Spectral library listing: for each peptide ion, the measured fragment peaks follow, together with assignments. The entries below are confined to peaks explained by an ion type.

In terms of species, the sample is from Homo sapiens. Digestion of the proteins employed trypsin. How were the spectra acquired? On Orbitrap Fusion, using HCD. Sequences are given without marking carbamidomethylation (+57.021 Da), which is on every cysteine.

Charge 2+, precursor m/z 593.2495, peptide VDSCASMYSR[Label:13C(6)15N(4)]
133.0427 (Intensität 9) (Imm-C(cam))
136.0751 (Intensität 22) (Imm-Y)
187.1071 (Intensität 13) (a2+)
215.1025 (Intensität 28) (b2+)
435.2201 (Intensität 17) (y3+)
653.2953 (Intensität 70) (y5+)
724.3319 (Intensität 100) (y6+)
884.3536 (Intensität 27) (y7+)
971.4007 (Intensität 59) (y8+)
1086.4269 (Intensität 37) (y9+)
Reliability: 99%

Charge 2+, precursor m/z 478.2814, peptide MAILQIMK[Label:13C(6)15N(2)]
137.1155 (Intensität 14) (y1-H2O+)
155.1266 (Intensität 17) (y1+)
175.0896 (Intensität 100) (a2+)
203.0845 (Intensität 65) (b2+)
286.1687 (Intensität 41) (y2+)
316.1672 (Intensität 18) (b3+)
355.2342 (Intensität 85) (int(ILQ))
399.2512 (Intensität 51) (y3+)
426.2728 (Intensität 26) (int(AILQ))
509.2982 (Intensität 20) (y4-H2O+)
510.2854 (Intensität 29) (y4-NH3+)
527.3081 (Intensität 42) (y4+)
640.3938 (Intensität 83) (y5+)
753.4796 (Intensität 69) (y6+)
824.5151 (Intensität 72) (y7+)
Reliability: 99%

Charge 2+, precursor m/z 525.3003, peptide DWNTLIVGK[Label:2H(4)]
133.1275 (Intensität 6) (y1-H2O+)
134.1111 (Intensität 2) (y1-NH3+)
151.1380 (Intensität 5) (y1+)
159.0917 (Intensität 7) (Imm-W)
190.1487 (Intensität 5) (y2-H2O+)
199.1807 (Intensität 2) (int(LI-CO))
208.1594 (Intensität 32) (y2+)
215.1395 (Intensität 4) (int(TL))
216.0979 (Intensität 10) (int(NT))
227.1759 (Intensität 2) (int(LI))
274.1186 (Intensität 100) (a2+)
284.1031 (Intensität 26) (b2-H2O+)
301.1306 (Intensität 3) (int(WN))
302.1135 (Intensität 28) (b2+)
307.2278 (Intensität 41) (y3+)
311.1712 (Intensität 7) (int(NTL-H2O))
328.2232 (Intensität 7) (int(TLI))
329.1823 (Intensität 18) (int(NTL))
416.1571 (Intensität 4) (b3+)
420.3120 (Intensität 22) (y4+)
442.2665 (Intensität 22) (int(NTLI))
459.2728 (Intensität 3) (y8-NH3++)
499.1935 (Intensität 7) (b4-H2O+)
517.2040 (Intensität 5) (b4+)
533.3956 (Intensität 15) (y5+)
612.2786 (Intensität 5) (b5-H2O+)
630.2864 (Intensität 2) (b5+)
634.4440 (Intensität 27) (y6+)
726.3516 (Intensität 2) (b6-NH3+)
730.4752 (Intensität 13) (y7-H2O+)
731.4619 (Intensität 24) (y7-NH3+)
748.4864 (Intensität 67) (y7+)
Reliability: 99%